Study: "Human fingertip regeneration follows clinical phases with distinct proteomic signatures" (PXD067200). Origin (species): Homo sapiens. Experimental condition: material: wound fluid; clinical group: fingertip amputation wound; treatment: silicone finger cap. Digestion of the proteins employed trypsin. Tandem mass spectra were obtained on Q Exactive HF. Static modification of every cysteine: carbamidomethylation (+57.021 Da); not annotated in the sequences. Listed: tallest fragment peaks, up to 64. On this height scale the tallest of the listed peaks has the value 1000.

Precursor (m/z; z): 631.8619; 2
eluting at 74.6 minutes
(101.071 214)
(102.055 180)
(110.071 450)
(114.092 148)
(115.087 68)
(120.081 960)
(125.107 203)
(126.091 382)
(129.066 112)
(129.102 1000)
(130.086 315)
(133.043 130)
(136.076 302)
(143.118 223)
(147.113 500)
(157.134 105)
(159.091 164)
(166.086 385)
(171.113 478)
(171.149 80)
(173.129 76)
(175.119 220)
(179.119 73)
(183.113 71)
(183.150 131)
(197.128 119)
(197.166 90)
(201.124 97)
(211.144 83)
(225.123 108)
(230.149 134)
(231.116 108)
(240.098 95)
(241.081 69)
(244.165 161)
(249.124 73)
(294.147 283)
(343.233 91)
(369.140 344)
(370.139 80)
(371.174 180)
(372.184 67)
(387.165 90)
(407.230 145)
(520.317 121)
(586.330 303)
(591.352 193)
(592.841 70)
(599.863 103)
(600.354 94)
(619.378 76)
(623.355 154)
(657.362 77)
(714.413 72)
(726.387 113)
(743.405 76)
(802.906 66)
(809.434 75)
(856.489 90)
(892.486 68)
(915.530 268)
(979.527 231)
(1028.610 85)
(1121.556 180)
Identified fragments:
147.113: y1
294.147: y2
407.230: y3
520.317: y4
619.378: y5
892.486: y7
979.527: y8
171.113: b1
743.405: b6
856.489: b7
129.102: y1-H2O
130.086: y1-NH3
230.149: y2-CH4SO
915.530: y8-CH4SO
1028.610: y9-CH4SO
726.387: b6-NH3
143.118: a1
343.233: a3
599.863: parent-CH4SO++
623.355: parent-NH3++
159.091: imm W
Interpretation: (+42.01)-KLSSWVLLM(+15.99)K
Match confidence: fairly high
Modifications: acetylation on the N-terminus and oxidation on M9
Calculated mass: 1261.7104 Da
Error: -0.9 ppm
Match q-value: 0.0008
Species: Homo sapiens
Order not shown by the fragments: S4-W5